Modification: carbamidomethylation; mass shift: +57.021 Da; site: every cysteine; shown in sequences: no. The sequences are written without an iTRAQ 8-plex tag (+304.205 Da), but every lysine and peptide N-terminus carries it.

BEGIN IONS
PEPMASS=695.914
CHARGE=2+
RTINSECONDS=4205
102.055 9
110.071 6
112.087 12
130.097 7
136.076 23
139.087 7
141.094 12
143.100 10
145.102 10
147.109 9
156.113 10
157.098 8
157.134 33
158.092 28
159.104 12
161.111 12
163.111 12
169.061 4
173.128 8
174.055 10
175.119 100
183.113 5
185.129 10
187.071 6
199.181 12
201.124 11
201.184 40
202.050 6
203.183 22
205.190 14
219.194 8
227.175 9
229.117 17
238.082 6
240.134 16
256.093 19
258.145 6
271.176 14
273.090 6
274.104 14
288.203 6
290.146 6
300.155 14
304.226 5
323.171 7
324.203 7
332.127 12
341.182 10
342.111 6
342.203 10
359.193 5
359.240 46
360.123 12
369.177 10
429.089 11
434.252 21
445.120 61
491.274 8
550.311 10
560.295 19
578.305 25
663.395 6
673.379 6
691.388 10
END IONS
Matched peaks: y1 (175.119), y3 (359.240), y1-NH3 (158.092), b3 (578.305), b1 (434.252), b3-H2O (560.295), internal GSI-H2O (240.134), y2-NH3 (271.176), internal LDA (300.155), imm R-NH3 (112.087), a3 (550.311), internal ILD (342.203), b4 (691.388), imm E (102.055), b2 (491.274), y2 (288.203), internal GSI (258.145), a4 (663.395), b4-H2O (673.379)
Top candidate: EGSIILDAIR
Confidence in the match: 99%
PTMs: only the fixed ones; Elemental formula: C54[13C]7H107N16[15N]O19; Calculated monoisotopic mass: 1389.8134 Da; Bond coverage: 7 of 9; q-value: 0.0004; Protein: alpha-1,2-Mannosidase (Edem3, A0A8I6AKY3); Order taken from the database: I5-D7

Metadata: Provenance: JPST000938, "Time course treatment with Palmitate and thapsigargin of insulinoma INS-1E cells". Material from Rattus rattus was analysed. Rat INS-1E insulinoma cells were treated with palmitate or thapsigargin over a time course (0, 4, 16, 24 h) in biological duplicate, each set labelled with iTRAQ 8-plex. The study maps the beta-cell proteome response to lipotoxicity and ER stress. The sample: material: INS-1E insulinoma cells; strain: INS-1E. Protease used: trypsin. Fragmentation: HCD; instrument: LTQ Orbitrap Velos.